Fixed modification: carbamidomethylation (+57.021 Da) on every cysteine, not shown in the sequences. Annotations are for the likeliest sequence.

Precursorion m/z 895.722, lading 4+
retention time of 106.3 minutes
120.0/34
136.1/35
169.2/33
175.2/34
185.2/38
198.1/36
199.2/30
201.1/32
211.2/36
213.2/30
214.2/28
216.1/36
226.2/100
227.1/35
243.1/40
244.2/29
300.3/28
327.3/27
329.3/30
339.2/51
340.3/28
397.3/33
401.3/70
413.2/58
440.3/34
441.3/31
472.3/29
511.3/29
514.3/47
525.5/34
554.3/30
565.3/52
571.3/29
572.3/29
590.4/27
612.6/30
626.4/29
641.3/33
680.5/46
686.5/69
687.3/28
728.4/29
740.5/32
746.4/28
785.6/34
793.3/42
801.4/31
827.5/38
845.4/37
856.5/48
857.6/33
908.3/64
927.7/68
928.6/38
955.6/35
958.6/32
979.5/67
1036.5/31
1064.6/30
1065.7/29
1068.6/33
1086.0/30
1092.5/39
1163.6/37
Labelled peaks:
175.2  y1 +R
686.5  y7
785.6  y8 +V
856.5  y9 +A
927.7  y10 +A
1064.6  y11 +H
1163.6  y12 +V
1086.0  y21(2+)
746.4  b8
845.4  b9 +V
958.6  b10 +I
571.3  b6-NH3
728.4  b8-H2O
827.5  b9-H2O
120.0  imm. F
136.1  imm. Y
687.3  y7 13C
857.6  y9 13C
928.6  y10 13C
Rank 1: QYGPAASAVILPQLTSQNVTFDDVHAAVGAGVQVR (0.70); alternatively QYGPAASAVILPQLTSQNVTFDNVHAAVGAGVQVR selected as M+1 (0.15)
Another sequence also explains some of the peaks.

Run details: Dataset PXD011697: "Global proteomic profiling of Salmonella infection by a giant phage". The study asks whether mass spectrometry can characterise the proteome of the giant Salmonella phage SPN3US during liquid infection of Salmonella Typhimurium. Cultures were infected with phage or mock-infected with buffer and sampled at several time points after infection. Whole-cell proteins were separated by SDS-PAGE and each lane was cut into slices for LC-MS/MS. Sample details: organism: Salmonella enterica serovar Typhimurium; material: cells; medium: M9CA medium with glucose. Proteins were subjected to digestion with trypsin. Data acquired on Orbitrap Fusion Lumos. Expect fragment mass errors of up to 0.5 m/z.